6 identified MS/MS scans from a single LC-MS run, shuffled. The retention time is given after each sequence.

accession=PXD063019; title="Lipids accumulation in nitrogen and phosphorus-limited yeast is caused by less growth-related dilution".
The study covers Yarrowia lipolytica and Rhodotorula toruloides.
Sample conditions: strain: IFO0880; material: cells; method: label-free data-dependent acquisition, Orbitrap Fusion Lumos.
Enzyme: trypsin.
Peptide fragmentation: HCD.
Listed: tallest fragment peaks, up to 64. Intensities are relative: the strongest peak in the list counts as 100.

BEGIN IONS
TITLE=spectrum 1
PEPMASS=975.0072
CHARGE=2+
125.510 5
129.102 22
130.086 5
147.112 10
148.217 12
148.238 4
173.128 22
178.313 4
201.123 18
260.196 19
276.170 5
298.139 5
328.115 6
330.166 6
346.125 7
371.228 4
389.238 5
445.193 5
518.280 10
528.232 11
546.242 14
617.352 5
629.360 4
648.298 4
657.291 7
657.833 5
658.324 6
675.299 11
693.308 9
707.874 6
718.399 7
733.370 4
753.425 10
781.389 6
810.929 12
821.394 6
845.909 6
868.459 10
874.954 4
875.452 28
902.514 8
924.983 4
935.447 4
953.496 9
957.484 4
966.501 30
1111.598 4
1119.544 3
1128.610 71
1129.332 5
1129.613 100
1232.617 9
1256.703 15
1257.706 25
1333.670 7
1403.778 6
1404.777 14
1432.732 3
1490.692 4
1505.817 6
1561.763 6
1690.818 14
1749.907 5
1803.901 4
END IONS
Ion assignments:
* 129.102 = y1-H2O
* 130.086 = y1-NH3
* 147.112 = y1
* 173.128 = a2
* 201.123 = b2
* 260.196 = y2
* 276.170 = internal FK
* 298.139 = internal PEA
* 328.115 = internal EDT-H2O
* 330.166 = b3
* 346.125 = internal EDT
* 371.228 = y3-H2O
* 389.238 = y3
* 445.193 = b4
* 518.280 = y4
* 528.232 = b5-H2O
* 546.242 = b5
* 617.352 = y5
* 657.833 = b12-H2O++
* 658.324 = b12-NH3++
* 675.299 = b6-H2O
* 693.308 = b6
* 718.399 = y6
* 821.394 = b7
* 874.954 = y15++
* 902.514 = y8
* 966.501 = parent-NH3++
* 1111.598 = y10-NH3
* 1128.610 = y10
* 1256.703 = y11
* 1403.778 = y12
Plausible peptides: {"TVEDTFKPEALTVEELK": "very high"}
Eluted at 66.3 min

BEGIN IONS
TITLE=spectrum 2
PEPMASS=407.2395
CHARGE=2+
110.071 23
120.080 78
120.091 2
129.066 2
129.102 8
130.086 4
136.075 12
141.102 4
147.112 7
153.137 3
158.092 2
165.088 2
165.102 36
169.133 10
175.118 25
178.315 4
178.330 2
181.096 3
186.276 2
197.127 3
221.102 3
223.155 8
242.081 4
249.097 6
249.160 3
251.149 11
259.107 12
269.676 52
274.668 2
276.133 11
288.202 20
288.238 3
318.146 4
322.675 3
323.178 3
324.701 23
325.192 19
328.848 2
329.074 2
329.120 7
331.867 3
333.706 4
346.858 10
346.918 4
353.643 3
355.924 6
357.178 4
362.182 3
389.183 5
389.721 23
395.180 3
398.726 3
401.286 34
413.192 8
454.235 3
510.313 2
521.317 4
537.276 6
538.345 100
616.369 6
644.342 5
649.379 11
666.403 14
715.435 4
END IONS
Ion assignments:
* 110.071 = imm. H
* 120.080 = imm. F
* 129.066 = b2
* 158.092 = y1-NH3
* 175.118 = y1
* 223.155 = internal HL-CO
* 251.149 = internal HL
* 269.676 = y4++
* 276.133 = b3
* 288.202 = y2
* 395.180 = b4-H2O
* 398.726 = parent-NH3++
* 401.286 = y3
* 413.192 = b4
* 521.317 = y4-NH3
* 538.345 = y4
Plausible peptides: {"GAFHLLR": "high"}
Eluted at 42.7 min

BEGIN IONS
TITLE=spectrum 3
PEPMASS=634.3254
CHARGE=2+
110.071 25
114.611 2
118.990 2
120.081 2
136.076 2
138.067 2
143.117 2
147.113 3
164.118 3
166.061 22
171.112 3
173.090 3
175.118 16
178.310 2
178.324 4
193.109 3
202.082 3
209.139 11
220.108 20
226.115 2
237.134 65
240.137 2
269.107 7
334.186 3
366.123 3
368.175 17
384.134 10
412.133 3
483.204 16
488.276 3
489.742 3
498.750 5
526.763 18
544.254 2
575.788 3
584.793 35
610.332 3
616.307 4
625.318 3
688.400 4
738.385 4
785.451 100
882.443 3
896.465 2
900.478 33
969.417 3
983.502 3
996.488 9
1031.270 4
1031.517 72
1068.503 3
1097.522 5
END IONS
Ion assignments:
* 110.071 = imm. H
* 175.118 = y1
* 209.139 = a2
* 237.134 = b2
* 269.107 = internal HM
* 368.175 = b3
* 384.134 = internal HMD
* 483.204 = b4
* 575.788 = y10-H2O++
* 584.793 = y10++
* 625.318 = parent-H2O++
* 688.400 = y6
* 785.451 = y7
* 900.478 = y8
* 1031.517 = y9
Plausible peptides: {"VHMDPSIVVDR": "very high"}
Eluted at 46.6 min

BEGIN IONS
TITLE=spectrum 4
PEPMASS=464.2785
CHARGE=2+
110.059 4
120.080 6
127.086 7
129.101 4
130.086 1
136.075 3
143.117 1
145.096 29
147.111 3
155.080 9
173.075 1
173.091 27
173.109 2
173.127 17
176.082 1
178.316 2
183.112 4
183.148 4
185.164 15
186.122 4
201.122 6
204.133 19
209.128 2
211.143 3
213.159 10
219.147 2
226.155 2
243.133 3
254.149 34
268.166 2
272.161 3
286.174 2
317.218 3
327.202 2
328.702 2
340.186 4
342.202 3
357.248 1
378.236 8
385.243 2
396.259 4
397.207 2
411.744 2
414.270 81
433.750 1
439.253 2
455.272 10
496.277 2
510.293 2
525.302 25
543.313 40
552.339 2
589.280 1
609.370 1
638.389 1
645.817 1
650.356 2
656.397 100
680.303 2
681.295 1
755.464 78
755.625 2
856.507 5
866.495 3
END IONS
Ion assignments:
* 129.101 = y1-H2O
* 130.086 = y1-NH3
* 145.096 = a2
* 147.111 = y1
* 155.080 = b2-H2O
* 173.091 = b2
* 173.127 = internal TV-CO
* 183.112 = internal TV-H2O
* 183.148 = internal PI-CO
* 185.164 = internal VL-CO
* 186.122 = y2-H2O
* 201.122 = internal TV
* 204.133 = y2
* 211.143 = internal PI
* 213.159 = internal VL
* 243.133 = internal LE
* 254.149 = b3-H2O
* 268.166 = internal PIG
* 272.161 = b3
* 317.218 = y3
* 328.702 = y6++
* 340.186 = internal LEP
* 342.202 = internal VLE
* 357.248 = a4
* 378.236 = y7++
* 385.243 = b4
* 396.259 = y4-H2O
* 397.207 = internal EPIG
* 414.270 = y4
* 439.253 = internal VLEP
* 455.272 = parent-H2O++
* 496.277 = b5-H2O
* 525.302 = y5-H2O
* 543.313 = y5
* 638.389 = y6-H2O
* 656.397 = y6
* 755.464 = y7
* 856.507 = y8
Plausible peptides: {"ATVLEPIGK": "very high"}
Eluted at 43.4 min

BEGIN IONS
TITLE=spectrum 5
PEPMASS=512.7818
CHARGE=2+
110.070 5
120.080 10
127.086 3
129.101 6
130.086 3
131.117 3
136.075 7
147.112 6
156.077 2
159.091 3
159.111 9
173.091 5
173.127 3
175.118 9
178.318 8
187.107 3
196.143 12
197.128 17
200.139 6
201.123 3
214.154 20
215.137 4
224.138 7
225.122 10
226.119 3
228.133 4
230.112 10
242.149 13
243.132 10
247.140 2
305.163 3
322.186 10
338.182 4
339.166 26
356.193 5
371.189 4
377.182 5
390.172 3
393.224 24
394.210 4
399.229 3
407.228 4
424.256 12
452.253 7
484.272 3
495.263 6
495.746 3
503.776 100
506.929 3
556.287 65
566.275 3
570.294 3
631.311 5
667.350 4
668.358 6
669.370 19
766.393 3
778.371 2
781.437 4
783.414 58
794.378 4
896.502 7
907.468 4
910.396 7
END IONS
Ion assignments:
* 120.080 = imm. F
* 136.075 = imm. Y
* 175.118 = y1
* 200.139 = internal LN-CO
* 214.154 = a2
* 224.138 = b2-H2O
* 225.122 = b2-NH3
* 228.133 = internal LN
* 242.149 = b2
* 305.163 = y2-NH3
* 322.186 = y2
* 338.182 = b3-H2O
* 339.166 = b3-NH3
* 356.193 = b3
* 393.224 = y3
* 452.253 = b4-NH3
* 495.263 = internal IYAF
* 503.776 = parent-H2O++
* 556.287 = y4
* 669.370 = y5
* 766.393 = y6-NH3
* 783.414 = y6
* 896.502 = y7
Plausible peptides: {"QLNIYAFR": "very high"}
Eluted at 60.5 min

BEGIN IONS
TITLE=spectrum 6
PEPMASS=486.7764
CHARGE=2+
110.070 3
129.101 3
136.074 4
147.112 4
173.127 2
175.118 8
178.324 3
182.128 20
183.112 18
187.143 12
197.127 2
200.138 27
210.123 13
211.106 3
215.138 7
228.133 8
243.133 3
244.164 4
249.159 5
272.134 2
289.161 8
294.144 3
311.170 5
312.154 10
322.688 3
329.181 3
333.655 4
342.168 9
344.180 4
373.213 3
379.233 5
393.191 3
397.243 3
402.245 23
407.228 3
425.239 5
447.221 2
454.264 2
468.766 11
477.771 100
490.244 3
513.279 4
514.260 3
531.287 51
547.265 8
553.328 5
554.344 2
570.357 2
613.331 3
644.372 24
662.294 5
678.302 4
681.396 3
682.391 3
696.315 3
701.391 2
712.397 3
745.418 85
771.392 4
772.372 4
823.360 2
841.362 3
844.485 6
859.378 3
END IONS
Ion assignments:
* 175.118 = y1
* 187.143 = internal TL-CO
* 197.127 = internal TL-H2O
* 200.138 = a2
* 210.123 = b2-H2O
* 211.106 = b2-NH3
* 215.138 = internal TL
* 228.133 = b2
* 243.133 = internal LE
* 272.134 = y2-NH3
* 289.161 = y2
* 311.170 = b3-H2O
* 312.154 = b3-NH3
* 322.688 = y5++
* 329.181 = b3
* 344.180 = internal TLE
* 373.213 = y6++
* 402.245 = y3
* 425.239 = b4-NH3
* 477.771 = parent-H2O++
* 513.279 = y4-H2O
* 514.260 = y4-NH3
* 531.287 = y4
* 644.372 = y5
* 745.418 = y6
* 844.485 = y7
Plausible peptides: {"QVTLELNR": "very high"}
Probably co-isolated: KPVEVQLDGPSMR, charge 3, m/z 485.93; its peaks: y3 393.191, b4 454.264, y4 490.244, y5 547.265, y6 662.294
Eluted at 42.9 min